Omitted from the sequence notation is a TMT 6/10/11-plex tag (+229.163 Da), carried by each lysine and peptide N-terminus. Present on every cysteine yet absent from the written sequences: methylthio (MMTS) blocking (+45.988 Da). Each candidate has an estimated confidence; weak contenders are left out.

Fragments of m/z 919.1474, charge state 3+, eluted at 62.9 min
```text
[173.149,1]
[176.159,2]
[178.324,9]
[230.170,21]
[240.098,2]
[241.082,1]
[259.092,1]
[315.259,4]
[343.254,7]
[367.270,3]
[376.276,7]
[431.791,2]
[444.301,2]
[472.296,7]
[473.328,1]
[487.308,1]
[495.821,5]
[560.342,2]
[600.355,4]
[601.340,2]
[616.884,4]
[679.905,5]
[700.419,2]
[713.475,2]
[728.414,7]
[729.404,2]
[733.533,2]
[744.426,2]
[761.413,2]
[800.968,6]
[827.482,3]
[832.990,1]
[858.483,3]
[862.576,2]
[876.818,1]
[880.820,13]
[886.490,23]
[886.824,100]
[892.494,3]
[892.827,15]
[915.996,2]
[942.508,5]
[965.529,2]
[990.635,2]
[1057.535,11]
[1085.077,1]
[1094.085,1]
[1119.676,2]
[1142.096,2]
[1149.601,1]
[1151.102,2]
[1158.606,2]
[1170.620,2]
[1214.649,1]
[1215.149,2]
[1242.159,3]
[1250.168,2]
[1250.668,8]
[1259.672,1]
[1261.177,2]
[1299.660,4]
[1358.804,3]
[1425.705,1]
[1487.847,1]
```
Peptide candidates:
#1 LEQQVDDLEGS[Phospho]LEQEKK 99%
PTMs: phosphorylation on S11
Theoretical neutral mass: 2754.4297 Da
Precursor mass error: -3.4 ppm
Explained intensity: 46%
Ion assignments: whole tag (230.170), a1 (315.259), b1 (343.254), y2^2 (367.270), y1 (376.276), y3^2 (431.791), a2 (444.301), b2 (472.296), y4-NH3^2 (487.308), y4^2 (495.821), y5^2 (560.342), b3 (600.355), y6^2 (616.884), y8-H3PO4^2 (679.905), a4 (700.419), b4 (728.414), y2 (733.533), y9-H3PO4^2 (744.426), y10-H3PO4^2 (800.968), b5 (827.482), y11-H3PO4^2 (858.483), y3 (862.576), precursor-H3PO4^3 (886.490), y12-H3PO4^2 (915.996), b6 (942.508), y13-H3PO4^2 (965.529), y4 (990.635), b7 (1057.535), y5 (1119.676), b8 (1170.620), b9 (1299.660), y8-H3PO4 (1358.804), b11-H3PO4 (1425.705), y9-H3PO4 (1487.847)

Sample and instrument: The sample material stems from Mus musculus. Sample conditions: strain: C57BL/6J; material: quadriceps muscle; extract: TiO2 phosphopeptide enrichment (acetyl-lysine flow-through); sex: female; mixed groups: young, aged, aged + Corylin, pooled reference. The proteins were cleaved with trypsin. Acquisition was done on Orbitrap Fusion Lumos.